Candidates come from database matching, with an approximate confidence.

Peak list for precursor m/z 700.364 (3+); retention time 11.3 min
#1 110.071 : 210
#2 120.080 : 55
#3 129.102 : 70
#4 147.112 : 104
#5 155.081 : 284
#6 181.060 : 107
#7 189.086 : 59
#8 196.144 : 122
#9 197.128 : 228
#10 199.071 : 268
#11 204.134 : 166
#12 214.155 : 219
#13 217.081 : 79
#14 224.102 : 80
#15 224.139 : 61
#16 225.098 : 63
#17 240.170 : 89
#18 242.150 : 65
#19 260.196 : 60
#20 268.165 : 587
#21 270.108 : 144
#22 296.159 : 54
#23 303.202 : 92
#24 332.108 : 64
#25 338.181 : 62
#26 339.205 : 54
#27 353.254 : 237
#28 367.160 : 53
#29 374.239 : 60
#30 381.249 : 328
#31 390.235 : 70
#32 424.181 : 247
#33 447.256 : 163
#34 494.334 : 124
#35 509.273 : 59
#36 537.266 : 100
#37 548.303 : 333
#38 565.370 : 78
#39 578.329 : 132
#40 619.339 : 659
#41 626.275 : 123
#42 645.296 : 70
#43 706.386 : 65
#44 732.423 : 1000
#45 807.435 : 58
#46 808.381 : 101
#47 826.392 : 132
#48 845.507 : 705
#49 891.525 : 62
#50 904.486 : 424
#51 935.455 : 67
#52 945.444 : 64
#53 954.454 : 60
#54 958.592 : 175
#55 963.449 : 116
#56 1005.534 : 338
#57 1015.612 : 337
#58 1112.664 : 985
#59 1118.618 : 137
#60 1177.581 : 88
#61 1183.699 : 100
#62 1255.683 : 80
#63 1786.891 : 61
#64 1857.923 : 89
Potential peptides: {"QLASEDISHITPTQGFNIK": "confident"}
Share of listed intensity explained: 32%; Order not fixed by the main ion series: Q1-L2, S4-S8, G15-F16
Fragment annotation:
- imm(H), 110.071
- imm(F), 120.080
- y1-H2O, 129.102
- y1, 147.112
- a2, 214.155
- b2-H2O, 224.139
- b2, 242.150
- y2, 260.196
- b3-NH3, 296.159
- int. SED, 332.108
- int. ISH, 338.181
- y3, 374.239
- y5, 578.329
- y11-H2O 2+, 619.339
- b6-H2O, 626.275
- int. PTQGFN, 645.296
- y6, 706.386
- y7, 807.435
- b8-H2O, 826.392
- y8, 904.486
- b9-H2O, 963.449
- y9, 1005.534
- y10, 1118.618
- b11-H2O, 1177.581
- y11, 1255.683
- y16, 1786.891
- y17, 1857.923

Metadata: The study provides deep-scale proteomes of cell lines used in SARS-CoV-2 research (Calu-3, Caco-2, ACE2-transfected A549 and Vero E6) and follows proteome changes in Vero E6 cells on viral infection. It also builds spectral libraries for DIA and PRM assays of SARS-CoV-2 proteins. Enzyme: trypsin. Measured on Orbitrap Fusion Lumos.